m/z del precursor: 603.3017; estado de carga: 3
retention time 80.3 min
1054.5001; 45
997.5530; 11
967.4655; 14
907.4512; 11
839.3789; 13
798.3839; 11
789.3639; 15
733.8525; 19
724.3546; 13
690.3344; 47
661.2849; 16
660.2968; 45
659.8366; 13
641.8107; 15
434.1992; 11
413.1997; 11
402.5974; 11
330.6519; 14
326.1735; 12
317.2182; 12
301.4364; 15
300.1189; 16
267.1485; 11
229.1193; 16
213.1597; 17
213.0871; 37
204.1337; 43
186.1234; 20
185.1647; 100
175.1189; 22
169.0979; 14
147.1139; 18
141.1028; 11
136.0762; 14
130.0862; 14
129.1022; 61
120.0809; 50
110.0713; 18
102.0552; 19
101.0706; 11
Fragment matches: y1 +K at 147.1139, y2 +G at 204.1337, y3 +L at 317.2182, y6 +EDY at 724.3546, y7 +D at 839.3789, y8 +K at 967.4655, y9 +S at 1054.5001, y11^2 +DI at 641.8107, y12^2 +P at 690.3344, y13^2 +S at 733.8525, y14^2 +E at 798.3839, b2 +IV at 213.1597, y1-18 at 129.1022, y1-17 at 130.0862, y2-18 at 186.1234, y14-18^2 at 789.3639, a2 at 185.1647, PD internal at 213.0871, VE internal at 229.1193, SPD internal at 300.1189, PDI internal at 326.1735, VESP internal at 413.1997, immonium E at 102.0552, immonium Y at 136.0762
Ranked matches:
  IVESPDISKDEDYLGK | 99%
Chemical formula: C79H126N18O30
Mass error: -3.0 ppm
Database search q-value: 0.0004
Precursor neutral mass: 1806.883 Da
Stretches of unproven order: I1-V2, D6-I7, E11-Y13

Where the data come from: The sample was sourced from Sus scrofa domesticus. The digest was prepared with trypsin. These are HCD spectra acquired on Q Exactive HF.